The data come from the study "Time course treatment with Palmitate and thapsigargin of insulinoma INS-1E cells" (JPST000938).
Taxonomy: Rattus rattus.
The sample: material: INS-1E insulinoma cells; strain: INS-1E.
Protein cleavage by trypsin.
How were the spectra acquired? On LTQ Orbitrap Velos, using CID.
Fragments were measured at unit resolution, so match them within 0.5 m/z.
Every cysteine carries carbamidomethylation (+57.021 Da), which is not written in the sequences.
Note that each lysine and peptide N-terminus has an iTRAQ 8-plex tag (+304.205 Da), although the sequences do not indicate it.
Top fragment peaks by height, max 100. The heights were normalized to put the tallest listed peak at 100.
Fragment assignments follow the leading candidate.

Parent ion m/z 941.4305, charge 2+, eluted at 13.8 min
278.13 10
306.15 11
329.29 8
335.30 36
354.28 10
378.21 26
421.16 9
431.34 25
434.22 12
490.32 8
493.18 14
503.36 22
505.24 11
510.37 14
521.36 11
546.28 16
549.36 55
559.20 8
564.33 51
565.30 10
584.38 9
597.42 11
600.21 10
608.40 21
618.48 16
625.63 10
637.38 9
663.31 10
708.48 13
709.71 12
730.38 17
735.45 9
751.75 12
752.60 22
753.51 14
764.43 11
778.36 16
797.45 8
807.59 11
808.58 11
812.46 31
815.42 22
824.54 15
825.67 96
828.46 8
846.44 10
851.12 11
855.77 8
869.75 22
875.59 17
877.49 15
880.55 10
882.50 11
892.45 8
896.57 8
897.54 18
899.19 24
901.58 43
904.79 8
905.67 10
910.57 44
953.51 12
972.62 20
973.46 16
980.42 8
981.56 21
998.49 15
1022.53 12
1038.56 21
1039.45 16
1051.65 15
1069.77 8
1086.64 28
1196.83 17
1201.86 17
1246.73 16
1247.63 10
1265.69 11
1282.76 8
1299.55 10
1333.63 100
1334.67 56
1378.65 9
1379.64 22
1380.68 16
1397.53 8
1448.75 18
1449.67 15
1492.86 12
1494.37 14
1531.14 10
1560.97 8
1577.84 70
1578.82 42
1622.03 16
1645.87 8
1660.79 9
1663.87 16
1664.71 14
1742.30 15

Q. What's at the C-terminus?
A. Arginine (R)

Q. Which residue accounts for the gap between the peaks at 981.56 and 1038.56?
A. Subtraction gives 57.00, which matches the residue mass of glycine (G) (57.02).

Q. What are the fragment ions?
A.
y4: 503.36
a2: 521.36
b2: 549.36
a3: 608.40
y5: 618.48
b4-H2O: 778.36
a5: 882.50
b5-H2O: 892.45
y8: 901.58
b5: 910.57
a6: 953.51
y9: 972.62
b6: 981.56
b7: 1038.56
b7 13C: 1039.45
y10: 1086.64
y11 or b9-H2O: 1246.73
y12: 1333.63
y12 13C: 1334.67
b10: 1379.64
b10 13C: 1380.68
y13: 1448.75
y13 13C: 1449.67
b11: 1492.86

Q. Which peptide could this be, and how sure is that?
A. EDSCNAGPEDIQSR - very strong, 99%

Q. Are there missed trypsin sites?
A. None present.

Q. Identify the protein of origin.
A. Muskelin (Mkln1, Q99PV3, Rattus norvegicus), residues 443 to 456.